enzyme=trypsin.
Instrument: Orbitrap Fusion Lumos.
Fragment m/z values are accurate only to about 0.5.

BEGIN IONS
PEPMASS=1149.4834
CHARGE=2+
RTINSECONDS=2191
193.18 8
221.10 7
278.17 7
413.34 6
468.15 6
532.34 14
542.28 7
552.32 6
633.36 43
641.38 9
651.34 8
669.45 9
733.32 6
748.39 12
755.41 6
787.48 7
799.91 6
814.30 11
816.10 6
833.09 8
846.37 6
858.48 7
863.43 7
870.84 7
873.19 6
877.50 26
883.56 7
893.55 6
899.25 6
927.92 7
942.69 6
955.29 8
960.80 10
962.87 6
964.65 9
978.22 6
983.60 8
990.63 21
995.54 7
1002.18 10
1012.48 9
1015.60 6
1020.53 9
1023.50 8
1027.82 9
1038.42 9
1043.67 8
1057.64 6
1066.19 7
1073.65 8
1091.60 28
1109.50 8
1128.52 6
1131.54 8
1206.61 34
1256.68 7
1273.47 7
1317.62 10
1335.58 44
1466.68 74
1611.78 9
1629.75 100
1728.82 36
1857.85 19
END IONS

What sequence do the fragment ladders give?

Precursor neutral mass is 2296.952 Da (m/z 1149.4834, charge state 2+).

y series, read from the C-terminus, beginning at water plus a proton (19.018):
y? 532.34: +513.32 = a gap (residues unknown)
y? 633.36: +101.02 = T
y? 748.39: +115.03 = D
y? 877.50: +129.11 = E
y? 990.63: +113.13 = L/I
y? 1091.60: +100.97 = T
y? 1206.61: +115.01 = D
y? 1335.58: +128.97 = E
y? 1466.68: +131.10 = M
y? 1629.75: +163.07 = Y
y? 1728.82: +99.07 = V
y? 1857.85: +129.03 = E
Interval from the last y ion to the full peptide (MH+): 440.11 = a gap (residues unknown)

With a proton (1.007) as the starting point, the b ladder from the N-terminus reads:
b2 221.10: +220.09 = a gap (could be G + Y, in either order)
b3 278.17: +57.07 = G
b? 669.45: +391.28 = a gap (residues unknown)

From b 278.17, y 1857.85 and the neutral mass: 162.95 = Y

Result: [220.09 Da]GYEVYMEDTLEDT[513.32 Da], incomplete where a mass is shown. Any L could be I.

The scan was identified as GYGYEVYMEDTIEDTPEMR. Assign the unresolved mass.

220.09: GY, 220.085 by calculation
513.32: PEMR, 513.237 by calculation
The whole peptide comes to 2296.950 Da, against 2296.952 measured.

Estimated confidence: 0.99
Fragment annotation: 532.34 y4 | 633.36 y5 +T | 748.39 y6 +D | 877.50 y7 +E | 990.63 y8 +I | 1091.60 y9 +T | 1206.61 y10 +D | 1335.58 y11 +E | 1466.68 y12 +M | 1629.75 y13 +Y | 1728.82 y14 +V | 1857.85 y15 +E | 221.10 b2 +GY | 278.17 b3 +G | 669.45 b6 +YEV | 1073.65 y9-H2O | 1317.62 y11-H2O | 1611.78 y13-H2O | 1002.18 y16-H2O++ | 552.32 b5-H2O | 651.34 b6-H2O | 814.30 b7-H2O | 193.18 a2 | 413.34 a4 | 542.28 a5 | 641.38 a6